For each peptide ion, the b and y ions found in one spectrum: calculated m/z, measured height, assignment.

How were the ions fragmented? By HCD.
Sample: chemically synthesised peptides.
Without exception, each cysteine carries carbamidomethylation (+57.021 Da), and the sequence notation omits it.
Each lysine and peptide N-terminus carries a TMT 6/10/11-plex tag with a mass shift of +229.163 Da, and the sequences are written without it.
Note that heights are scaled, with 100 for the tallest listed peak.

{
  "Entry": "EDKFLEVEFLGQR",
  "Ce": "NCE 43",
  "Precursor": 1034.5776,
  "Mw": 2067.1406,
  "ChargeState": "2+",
  "mz": [175.119,303.178,359.213,360.199,473.283,474.240,610.850,620.352,660.384,724.906,749.394,831.498,848.462,978.566,1090.589,1091.650,1220.693,1237.658,1319.761,1594.915],
  "intensity": [72.0,8.0,38.0,17.0,19.0,100.0,85.0,57.0,13.0,30.0,17.0,18.0,32.0,25.0,17.0,13.0,27.0,12.0,6.0,7.0],
  "assignment": ["y1","y2","b1","y3","y4","b2","b6 2+","y5","b7 2+","b8 2+","y6","b3","y7","b4","y9","b5","b6","y10","b7","y11"]
}

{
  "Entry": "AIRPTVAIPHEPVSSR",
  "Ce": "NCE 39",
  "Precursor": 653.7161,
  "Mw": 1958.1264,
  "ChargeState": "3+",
  "mz": [175.119,262.151,285.700,301.207,349.183,384.750,406.206,414.291,434.284,448.251,454.733,469.803,526.345,545.304,570.393,574.871,643.401,674.347,707.922,811.406,867.561,908.458,938.598,1021.543,1051.682,1092.580,1389.749],
  "intensity": [23.0,3.0,8.0,6.0,5.0,4.0,19.0,10.0,8.0,4.0,22.0,57.0,45.0,100.0,4.0,23.0,16.0,28.0,15.0,17.0,3.0,51.0,18.0,2.0,20.0,4.0,4.0],
  "assignment": ["y1","y2","b3 2+","b1","y3","b5 2+","y7 2+","b2","b6 2+","y4","y8 2+","b7 2+","b8 2+","y5","b3","b9 2+","b10 2+","y6","b11 2+","y7","b6","y8","b7","y9","b8","y10","y13"]
}

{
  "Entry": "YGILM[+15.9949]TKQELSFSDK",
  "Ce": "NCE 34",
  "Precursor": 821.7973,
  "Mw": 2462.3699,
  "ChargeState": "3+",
  "mz": [376.276,393.234,450.255,491.303,563.339,578.335,641.386,676.423,705.415,725.403,769.936,770.443,812.435,820.967,826.478,869.994,925.519,951.026,1036.079,1044.558,1054.562,1182.620],
  "intensity": [100.0,19.4,13.9,13.9,22.2,19.4,6.9,15.3,4.2,18.1,15.3,41.7,38.9,9.7,8.3,4.2,18.1,5.6,5.6,8.3,9.7,4.2],
  "assignment": ["y1","b1","b2","y2","b3","y3","b7 2+","b4","b8 2+","y4","b9 2+","y9 2+","y5","y10 2+","b10 2+","b11 2+","y6","y12 2+","y14 2+","b14 2+","y7","y8"]
}

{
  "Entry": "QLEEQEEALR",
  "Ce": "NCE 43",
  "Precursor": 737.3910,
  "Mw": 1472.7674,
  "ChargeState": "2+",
  "mz": [175.119,288.203,358.229,359.240,471.313,488.283,600.355,617.325,729.398,745.384,857.457,874.427,986.499,1115.542,1116.553],
  "intensity": [100.0,12.0,69.0,47.0,34.0,27.0,44.0,9.0,35.0,14.0,19.0,12.0,15.0,6.0,15.0],
  "assignment": ["y1","y2","b1","y3","b2","y4","b3","y5","b4","y6","b5","y7","b6","b7","y9"]
}

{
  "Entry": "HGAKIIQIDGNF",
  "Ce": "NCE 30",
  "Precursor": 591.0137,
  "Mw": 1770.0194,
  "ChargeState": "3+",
  "mz": [166.086,280.129,337.151,367.229,426.776,452.178,483.318,495.288,539.860,565.262,603.890,660.432,693.320,717.945,746.456,803.477],
  "intensity": [17.0,7.0,2.0,6.0,12.0,1.0,39.0,2.0,68.0,1.0,100.0,29.0,1.0,39.0,30.0,38.0],
  "assignment": ["y1","y2","y3","b1","b4 2+","y4","b5 2+","b3","b6 2+","y5","b7 2+","b8 2+","y6","b9 2+","b10 2+","b11 2+"]
}

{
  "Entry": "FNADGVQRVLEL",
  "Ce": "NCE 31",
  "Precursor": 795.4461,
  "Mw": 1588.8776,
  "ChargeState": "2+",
  "mz": [132.102,261.145,377.239,491.282,559.301,562.319,608.835,629.398,665.377,677.346,729.899,734.367,757.457,833.435,913.547,961.494,1028.573,1099.611,1213.654],
  "intensity": [2.0,2.0,21.0,11.0,28.0,8.0,12.0,4.0,28.0,98.0,77.0,11.0,4.0,24.0,100.0,6.0,8.0,8.0,16.0],
  "assignment": ["y1","y2","b1","b2","b8 2+","b3","b9 2+","y5","b10 2+","b4","b11 2+","b5","y6","b6","y8","b7","y9","y10","y11"]
}

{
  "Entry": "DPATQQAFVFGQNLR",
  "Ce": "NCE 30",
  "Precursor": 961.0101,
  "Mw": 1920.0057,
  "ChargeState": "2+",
  "mz": [175.119,345.197,513.287,587.326,734.394,788.915,870.452,941.489,980.531,1051.568,1088.557,1576.823],
  "intensity": [9.1,100.0,9.1,9.1,9.1,18.2,9.1,9.1,9.1,9.1,9.1,45.5],
  "assignment": ["y1","b1","b3","y5","y6","y14 2+","b6","b7","y8","y9","b8","y14"]
}

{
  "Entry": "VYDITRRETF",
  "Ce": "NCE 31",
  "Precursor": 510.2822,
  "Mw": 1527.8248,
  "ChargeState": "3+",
  "mz": [166.086,267.134,329.239,405.217,461.759,489.285,492.302,519.272,552.278,600.804,607.329,631.856,720.413],
  "intensity": [8.0,2.0,6.0,1.0,100.0,2.0,7.0,1.0,2.0,3.0,73.0,1.0,3.0],
  "assignment": ["y1","y2","b1","y6 2+","y7 2+","b6 2+","b2","y8 2+","y4","y9 2+","b3","b8 2+","b4"]
}

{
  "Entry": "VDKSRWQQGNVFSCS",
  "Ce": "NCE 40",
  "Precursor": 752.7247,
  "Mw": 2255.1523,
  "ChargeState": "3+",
  "mz": [106.050,266.081,329.239,353.113,401.265,444.266,444.781,522.832,615.872,679.901,743.930,772.441,829.462,878.997,952.531],
  "intensity": [4.0,32.0,6.0,4.0,1.0,18.0,1.0,4.0,3.0,5.0,6.0,11.0,100.0,13.0,3.0],
  "assignment": ["y1","y2","b1","y3","b3 2+","b2","b4 2+","b5 2+","b6 2+","b7 2+","b8 2+","b9 2+","b10 2+","b11 2+","b12 2+"]
}

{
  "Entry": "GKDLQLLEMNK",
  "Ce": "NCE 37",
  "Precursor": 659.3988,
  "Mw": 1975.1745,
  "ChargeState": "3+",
  "mz": [287.192,322.728,376.276,380.242,436.784,490.319,500.813,557.355,613.897,621.359,666.873,678.419,743.939,750.402,759.477,800.960,845.502,863.486,872.561,976.570,1000.619,1104.628,1113.703,1217.713,1226.787,1332.740,1355.830,1600.913],
  "intensity": [2.0,2.0,51.0,84.0,18.0,26.0,100.0,61.0,33.0,37.0,2.0,37.0,8.0,42.0,12.0,7.0,4.0,29.0,5.0,14.0,10.0,5.0,6.0,9.0,3.0,2.0,4.0,2.0],
  "assignment": ["b1","b2 2+","y1","b3 2+","b4 2+","y2","b5 2+","b6 2+","b7 2+","y3","y9 2+","b8 2+","b9 2+","y4","b3","b10 2+","y10 2+","y5","b4","y6","b5","y7","b6","y8","b7","y9","b8","b10"]
}